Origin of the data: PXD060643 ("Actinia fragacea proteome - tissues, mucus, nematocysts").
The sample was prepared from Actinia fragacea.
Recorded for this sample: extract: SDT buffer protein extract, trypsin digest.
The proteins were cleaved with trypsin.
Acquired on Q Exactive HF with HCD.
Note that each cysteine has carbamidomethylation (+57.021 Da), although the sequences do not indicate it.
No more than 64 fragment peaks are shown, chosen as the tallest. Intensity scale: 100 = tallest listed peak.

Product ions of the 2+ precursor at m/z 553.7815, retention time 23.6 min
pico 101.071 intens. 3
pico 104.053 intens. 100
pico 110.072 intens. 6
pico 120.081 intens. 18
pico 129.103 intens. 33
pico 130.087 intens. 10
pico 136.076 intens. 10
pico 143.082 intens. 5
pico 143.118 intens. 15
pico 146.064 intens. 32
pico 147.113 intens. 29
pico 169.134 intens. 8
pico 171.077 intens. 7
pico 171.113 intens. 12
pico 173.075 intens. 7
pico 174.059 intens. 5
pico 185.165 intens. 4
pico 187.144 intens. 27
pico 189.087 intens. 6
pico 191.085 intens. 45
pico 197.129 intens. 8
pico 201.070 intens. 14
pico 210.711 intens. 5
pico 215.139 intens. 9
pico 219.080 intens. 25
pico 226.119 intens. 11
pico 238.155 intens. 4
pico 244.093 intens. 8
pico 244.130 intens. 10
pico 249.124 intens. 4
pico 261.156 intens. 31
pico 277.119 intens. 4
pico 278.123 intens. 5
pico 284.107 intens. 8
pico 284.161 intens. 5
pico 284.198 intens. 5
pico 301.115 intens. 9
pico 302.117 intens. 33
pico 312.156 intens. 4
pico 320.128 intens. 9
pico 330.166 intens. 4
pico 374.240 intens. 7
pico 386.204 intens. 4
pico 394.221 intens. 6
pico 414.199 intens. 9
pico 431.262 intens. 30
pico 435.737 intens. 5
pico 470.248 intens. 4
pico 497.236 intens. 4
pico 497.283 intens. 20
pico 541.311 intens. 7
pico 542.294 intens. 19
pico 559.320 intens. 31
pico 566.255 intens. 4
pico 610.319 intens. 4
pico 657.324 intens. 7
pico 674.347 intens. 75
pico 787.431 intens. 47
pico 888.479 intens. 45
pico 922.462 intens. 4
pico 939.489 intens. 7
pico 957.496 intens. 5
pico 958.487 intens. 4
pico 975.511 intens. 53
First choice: MSTLDQGLNK (confidence 99%)
Modifications: none
Error: +4.2 ppm
Intensity explained: 80%
Bonds covered: 9 of 9
Measured neutral mass: 1105.548 Da
Order not shown by the fragments: none
Peak labels: 104.053 (imm M) | 674.347 (y6) | 975.511 (y9) | 787.431 (y7) | 888.479 (y8) | 191.085 (a2) | 302.117 (b3-H2O) | 129.103 (y1-H2O) | 261.156 (y2) | 559.320 (y5) | 431.262 (y4) | 147.113 (y1) | 187.144 (TL-CO internal) | 219.080 (b2) | 542.294 (y5-NH3) | 143.118 (GL-CO internal) | 201.070 (b2-H2O) | 171.113 (GL internal) | 244.130 (y2-NH3) | 130.087 (y1-NH3) | 414.199 (LDQG internal) | 215.139 (TL internal) | 320.128 (b3) | 301.115 (DQG internal) | 244.093 (DQ internal) | 197.129 (TL-H2O internal) | 374.240 (y3) | 171.077 (ST-H2O internal) | 657.324 (y6-NH3) | 189.087 (ST internal) | 394.221 (y7(2+)) | 435.737 (y8-H2O(2+)) | 957.496 (y9-H2O) | 330.166 (TLD internal) | 312.156 (TLD-H2O internal) | 958.487 (y9-NH3) | 101.071 (imm Q)